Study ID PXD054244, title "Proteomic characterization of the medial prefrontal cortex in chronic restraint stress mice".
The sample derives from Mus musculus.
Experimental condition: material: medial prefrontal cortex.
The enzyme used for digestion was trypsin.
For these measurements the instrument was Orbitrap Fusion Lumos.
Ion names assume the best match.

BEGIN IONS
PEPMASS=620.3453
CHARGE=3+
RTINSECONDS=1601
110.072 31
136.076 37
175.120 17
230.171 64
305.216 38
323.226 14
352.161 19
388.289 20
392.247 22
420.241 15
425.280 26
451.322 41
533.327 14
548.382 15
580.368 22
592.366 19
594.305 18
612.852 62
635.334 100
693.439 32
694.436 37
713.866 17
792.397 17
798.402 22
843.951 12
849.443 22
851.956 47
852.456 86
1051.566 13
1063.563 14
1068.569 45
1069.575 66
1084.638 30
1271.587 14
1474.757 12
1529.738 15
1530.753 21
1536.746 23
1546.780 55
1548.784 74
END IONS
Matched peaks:
| m/z | ion |
|---|---|
| 451.322 | y1 +K[TMTpro] |
| 580.368 | y2 +E |
| 693.439 | y3 +L |
| 425.280 | y4++ +R |
| 612.852 | y7++ +YPD |
| 392.247 | b1 +[TMTpro]-S |
| 635.334 | b3 +QD |
| 798.402 | b4 +Y |
| 136.076 | Imm-Y |
| 305.216 | cleaved tag |
Peptide matches:
  [TMTpro]-SQDYPDRLEK[TMTpro], probability 99%
PTMs: a TMTpro tag on the N-terminus and a TMTpro tag on K10 | Error: +3.2 ppm | Share of listed intensity explained: 32% | Cleavages seen: 7 of 9 | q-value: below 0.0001 | Source protein: Regulating synaptic membrane exocytosis protein 1 (Rims1, Q99NE5) | Position in protein: 346-355 | Taxon: Mus musculus | Precursor neutral mass: 1858.014 Da